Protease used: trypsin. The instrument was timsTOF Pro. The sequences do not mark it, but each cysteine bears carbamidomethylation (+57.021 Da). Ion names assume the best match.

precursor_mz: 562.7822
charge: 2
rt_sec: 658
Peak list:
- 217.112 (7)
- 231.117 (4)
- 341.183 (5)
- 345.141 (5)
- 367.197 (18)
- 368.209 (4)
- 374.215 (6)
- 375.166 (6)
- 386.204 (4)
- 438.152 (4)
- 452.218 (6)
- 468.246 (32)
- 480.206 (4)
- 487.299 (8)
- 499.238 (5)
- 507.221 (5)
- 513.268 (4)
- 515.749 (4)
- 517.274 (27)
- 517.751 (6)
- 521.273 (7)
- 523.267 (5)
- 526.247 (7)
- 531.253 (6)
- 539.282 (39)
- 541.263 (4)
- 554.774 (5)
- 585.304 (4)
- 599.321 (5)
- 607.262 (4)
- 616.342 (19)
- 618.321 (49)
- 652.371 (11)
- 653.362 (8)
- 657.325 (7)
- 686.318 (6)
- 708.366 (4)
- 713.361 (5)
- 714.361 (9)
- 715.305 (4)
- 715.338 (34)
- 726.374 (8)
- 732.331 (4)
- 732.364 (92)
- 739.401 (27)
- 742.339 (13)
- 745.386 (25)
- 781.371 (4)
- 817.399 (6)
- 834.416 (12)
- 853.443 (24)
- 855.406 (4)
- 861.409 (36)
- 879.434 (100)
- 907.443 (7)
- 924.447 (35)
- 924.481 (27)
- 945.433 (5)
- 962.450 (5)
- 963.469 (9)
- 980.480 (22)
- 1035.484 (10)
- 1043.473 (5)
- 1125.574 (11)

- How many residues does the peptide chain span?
  Residue count: 11.

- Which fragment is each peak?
  367.197: y3 | 468.246: y4 | 539.282: y5 | 652.371: y6 | 739.401: y7 | 853.443: y8 | 924.481: y9 | 657.325: b7 | 521.273: y5-H2O | 386.204: internal-ANSL

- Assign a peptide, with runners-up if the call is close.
  AEANSLATYGK (prob. 99%)

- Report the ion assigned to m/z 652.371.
  The annotation at m/z 652.371 is y6, which stands for the last 6 residues (LATYGK), charge 1+.